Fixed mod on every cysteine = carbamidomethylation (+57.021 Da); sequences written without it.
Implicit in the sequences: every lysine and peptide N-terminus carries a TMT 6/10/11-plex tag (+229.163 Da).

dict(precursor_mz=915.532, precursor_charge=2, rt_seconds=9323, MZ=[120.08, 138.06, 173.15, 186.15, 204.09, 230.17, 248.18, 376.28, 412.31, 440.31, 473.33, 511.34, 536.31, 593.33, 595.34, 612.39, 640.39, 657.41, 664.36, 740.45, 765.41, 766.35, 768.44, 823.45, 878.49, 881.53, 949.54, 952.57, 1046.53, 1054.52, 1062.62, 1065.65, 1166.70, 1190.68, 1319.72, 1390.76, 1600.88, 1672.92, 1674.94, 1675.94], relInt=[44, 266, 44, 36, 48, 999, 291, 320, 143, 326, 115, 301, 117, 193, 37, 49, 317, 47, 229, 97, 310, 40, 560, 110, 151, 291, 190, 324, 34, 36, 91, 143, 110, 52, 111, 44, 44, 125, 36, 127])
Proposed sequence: PLAEQIAITAGCK
How sure: 99%
Mods: only the fixed ones | Bonds covered: 11 of 12 | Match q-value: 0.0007 | Organism: Homo sapiens | Precursor neutral mass: 1829.049 Da | Order not fixed by the main ion series: P1-L2
Marked peaks: 376.28 y1 | 536.31 y2 | 593.33 y3 | 664.36 y4 | 765.41 y5 | 878.49 y6 | 949.54 y7 | 1062.62 y8 | 1190.68 y9 | 1319.72 y10 | 1390.76 y11 | 440.31 b2 | 511.34 b3 | 640.39 b4 | 768.44 b5 | 881.53 b6 | 952.57 b7 | 1065.65 b8 | 1166.70 b9 | 412.31 a2 | 612.39 a4 | 740.45 a5 | 230.17 whole tag

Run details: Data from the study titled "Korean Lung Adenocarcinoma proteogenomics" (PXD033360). This one is from Homo sapiens. Sample conditions: material: lung tissue; clinical group: never-smoker lung adenocarcinoma without EGFR or ALK alteration; extract: tryptic peptides, high-pH reversed-phase fraction, global proteome; fraction: 18. The proteins were cleaved with trypsin. Fragment spectra were generated by HCD and measured on Q Exactive.